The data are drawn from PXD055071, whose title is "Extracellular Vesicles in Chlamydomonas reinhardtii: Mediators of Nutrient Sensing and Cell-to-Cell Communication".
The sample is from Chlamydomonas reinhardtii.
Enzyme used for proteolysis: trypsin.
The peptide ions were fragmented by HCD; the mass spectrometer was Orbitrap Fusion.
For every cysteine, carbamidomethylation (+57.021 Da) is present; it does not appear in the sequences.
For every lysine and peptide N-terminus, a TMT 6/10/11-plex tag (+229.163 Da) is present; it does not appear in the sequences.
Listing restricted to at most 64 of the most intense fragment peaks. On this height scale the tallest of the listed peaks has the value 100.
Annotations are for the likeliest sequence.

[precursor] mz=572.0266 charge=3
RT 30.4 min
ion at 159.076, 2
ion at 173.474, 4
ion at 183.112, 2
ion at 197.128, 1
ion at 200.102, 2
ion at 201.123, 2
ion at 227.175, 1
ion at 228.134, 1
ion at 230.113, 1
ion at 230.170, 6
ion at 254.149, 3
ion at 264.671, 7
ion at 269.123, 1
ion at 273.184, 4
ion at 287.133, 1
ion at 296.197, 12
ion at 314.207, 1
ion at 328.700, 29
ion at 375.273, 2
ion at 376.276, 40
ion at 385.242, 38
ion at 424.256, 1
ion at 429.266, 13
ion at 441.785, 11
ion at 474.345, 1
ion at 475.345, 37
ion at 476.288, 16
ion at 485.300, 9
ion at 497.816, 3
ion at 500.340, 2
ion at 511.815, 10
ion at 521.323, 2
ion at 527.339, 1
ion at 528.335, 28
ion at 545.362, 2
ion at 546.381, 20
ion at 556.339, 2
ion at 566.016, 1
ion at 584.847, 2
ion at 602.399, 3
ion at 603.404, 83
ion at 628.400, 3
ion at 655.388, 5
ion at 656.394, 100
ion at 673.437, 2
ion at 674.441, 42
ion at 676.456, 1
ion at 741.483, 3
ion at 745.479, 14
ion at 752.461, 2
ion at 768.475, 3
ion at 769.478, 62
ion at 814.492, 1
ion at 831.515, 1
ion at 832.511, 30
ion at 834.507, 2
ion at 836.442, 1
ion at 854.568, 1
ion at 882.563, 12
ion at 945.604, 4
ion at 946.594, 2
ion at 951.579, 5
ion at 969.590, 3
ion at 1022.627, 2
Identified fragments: b5 (656.39) | y4 (603.40) | b6 (769.48) | y5 (674.44) | y1 (376.28) | int(LLSA) (385.24) | y2 (475.35) | y7 (832.51) | b4 (528.34) | y3 (546.38) | y6 (745.48) | b3 (429.27) | int(LLS-H2O) (296.20) | b7 (882.56) | tag ion (230.17) | b8-H2O (951.58) | a5 (628.40) | b8 (969.59) | a6 (741.48) | int(SA) (159.08) | int(LS-H2O) (183.11) | int(AAG) (200.10) | b9-H2O (1022.63) | int(LS) (201.12) | a4 (500.34) | y7-H2O (814.49) | int(VQ) (228.13) | int(LLS) (314.21) | int(SAA) (230.11) | a7 (854.57) | int(LL) (227.18) | int(SAAG) (287.13)
Peptide call: GAAVQLLSAAGAVK
Certainty: 0.99
PTMs: only the fixed ones
Molecular formula: C71[13C]8H138N18[15N]2O21
Monoisotopic mass: 1713.0554 Da
Backbone bonds with an ion: 11 of 13
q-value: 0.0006
Measured neutral mass: 1713.058 Da
Order not shown by the fragments: G1-A3